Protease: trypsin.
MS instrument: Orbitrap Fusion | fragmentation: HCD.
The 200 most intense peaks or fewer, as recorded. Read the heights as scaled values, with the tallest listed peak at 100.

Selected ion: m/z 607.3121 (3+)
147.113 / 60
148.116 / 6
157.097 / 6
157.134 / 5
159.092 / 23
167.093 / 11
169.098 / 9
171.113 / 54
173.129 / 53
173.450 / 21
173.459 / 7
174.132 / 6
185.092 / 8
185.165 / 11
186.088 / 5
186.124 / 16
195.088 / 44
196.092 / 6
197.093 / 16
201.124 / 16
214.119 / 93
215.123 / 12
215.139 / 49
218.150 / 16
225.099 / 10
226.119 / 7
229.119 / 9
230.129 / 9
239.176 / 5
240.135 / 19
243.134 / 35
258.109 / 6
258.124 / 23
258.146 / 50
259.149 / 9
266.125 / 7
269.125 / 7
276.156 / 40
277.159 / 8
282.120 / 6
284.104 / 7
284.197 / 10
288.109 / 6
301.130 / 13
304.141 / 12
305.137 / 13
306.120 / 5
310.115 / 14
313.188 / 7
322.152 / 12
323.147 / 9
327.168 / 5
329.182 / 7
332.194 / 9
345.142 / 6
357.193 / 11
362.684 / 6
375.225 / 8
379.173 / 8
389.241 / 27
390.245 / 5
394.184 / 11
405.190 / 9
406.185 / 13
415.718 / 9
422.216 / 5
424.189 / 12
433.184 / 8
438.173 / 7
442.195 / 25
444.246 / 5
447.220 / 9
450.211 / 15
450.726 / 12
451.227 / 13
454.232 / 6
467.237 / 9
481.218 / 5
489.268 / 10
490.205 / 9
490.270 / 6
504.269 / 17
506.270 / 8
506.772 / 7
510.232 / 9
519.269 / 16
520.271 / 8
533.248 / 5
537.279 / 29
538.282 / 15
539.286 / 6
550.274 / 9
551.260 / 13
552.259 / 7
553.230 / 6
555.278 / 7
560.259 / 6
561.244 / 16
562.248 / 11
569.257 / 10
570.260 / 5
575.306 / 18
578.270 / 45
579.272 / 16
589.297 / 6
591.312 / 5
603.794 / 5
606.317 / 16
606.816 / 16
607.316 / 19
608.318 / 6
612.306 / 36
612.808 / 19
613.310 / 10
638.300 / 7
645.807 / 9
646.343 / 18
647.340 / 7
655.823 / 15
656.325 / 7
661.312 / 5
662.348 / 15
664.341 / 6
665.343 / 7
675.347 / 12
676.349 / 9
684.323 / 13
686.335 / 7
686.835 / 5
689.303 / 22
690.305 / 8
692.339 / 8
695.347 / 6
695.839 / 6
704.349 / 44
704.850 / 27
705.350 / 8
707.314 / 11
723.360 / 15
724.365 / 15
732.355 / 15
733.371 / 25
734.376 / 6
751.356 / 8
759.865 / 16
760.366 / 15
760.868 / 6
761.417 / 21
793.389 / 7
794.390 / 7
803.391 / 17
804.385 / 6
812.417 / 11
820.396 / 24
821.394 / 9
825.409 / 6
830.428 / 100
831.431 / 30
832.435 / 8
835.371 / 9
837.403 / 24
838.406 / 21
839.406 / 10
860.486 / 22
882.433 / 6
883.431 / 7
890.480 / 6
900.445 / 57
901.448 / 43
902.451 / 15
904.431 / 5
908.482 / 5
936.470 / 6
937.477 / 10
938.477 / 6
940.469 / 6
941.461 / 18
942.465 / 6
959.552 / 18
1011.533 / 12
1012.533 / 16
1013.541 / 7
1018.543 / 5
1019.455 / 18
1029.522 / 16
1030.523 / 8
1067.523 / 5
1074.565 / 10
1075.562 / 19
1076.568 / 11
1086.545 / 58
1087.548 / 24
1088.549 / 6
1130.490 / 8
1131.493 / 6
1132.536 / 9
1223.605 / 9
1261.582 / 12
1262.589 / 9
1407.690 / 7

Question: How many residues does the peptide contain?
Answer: It has 18 residues.

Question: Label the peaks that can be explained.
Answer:
m/z 147.11: y_1
m/z 148.12: y_1 M+1
m/z 171.11: b_2
m/z 258.11: int. AAD
m/z 258.15: y_2-18
m/z 259.15: y_2-18 M+1
m/z 266.13: int. HGA
m/z 276.16: y_2
m/z 277.16: y_2 M+1
m/z 282.12: int. SHG
m/z 284.20: b_3
m/z 304.14: int. PSH-18
m/z 322.15: int. PSH
m/z 327.17: int. PSAA
m/z 345.14: int. SAAD
m/z 379.17: int. PSHG
m/z 389.24: y_3
m/z 390.25: y_3 M+1
m/z 394.18: int. HGAQ
m/z 415.72: y_8^2
m/z 442.20: int. PSAAD
m/z 450.21: int. PSHGA
m/z 504.27: y_4
m/z 555.28: int. PSAADL
m/z 575.31: y_5
m/z 578.27: int. PSHGAQ
m/z 579.27: int. PSHGAQ M+1
m/z 603.79: y_12-17^2
m/z 607.32: parent^3
m/z 612.31: y_12^2
m/z 612.81: y_12^2 M+1
m/z 613.31: y_12^2 M+2
m/z 646.34: y_6
m/z 647.34: y_6 M+1
m/z 655.82: y_13^2
m/z 656.33: y_13^2 M+1
m/z 695.35: y_14-18^2
m/z 695.84: y_14-17^2
m/z 704.35: y_14^2
m/z 704.85: y_14^2 M+1
m/z 705.35: y_14^2 M+2
m/z 733.37: y_7
m/z 734.38: y_7 M+1
m/z 759.87: y_15-18^2
m/z 760.37: y_15-18^2 M+1
m/z 760.87: y_15-18^2 M+2
m/z 812.42: y_8-18
m/z 825.41: y_16^2
m/z 830.43: y_8
m/z 831.43: y_8 M+1
m/z 832.44: y_8 M+2
m/z 940.47: y_9-18
m/z 941.46: y_9-17
m/z 942.47: y_9-17 M+1
m/z 1029.52: y_10
m/z 1030.52: y_10 M+1
m/z 1086.55: y_11
m/z 1087.55: y_11 M+1
m/z 1088.55: y_11 M+2
m/z 1223.61: y_12
m/z 1407.69: y_14

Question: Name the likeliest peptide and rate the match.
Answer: AVIEPSHGAQPSAADLEK (99%)
Further peaks fit a co-eluting peptide: HGQTIWNVEK (2+), giving b_2 195.09, b_3 323.15, y_3 375.23, y_4 489.27, b_5 537.28, y_5 675.35, b_6 723.36, b_7 837.40, b_8 936.47, y_9 1074.57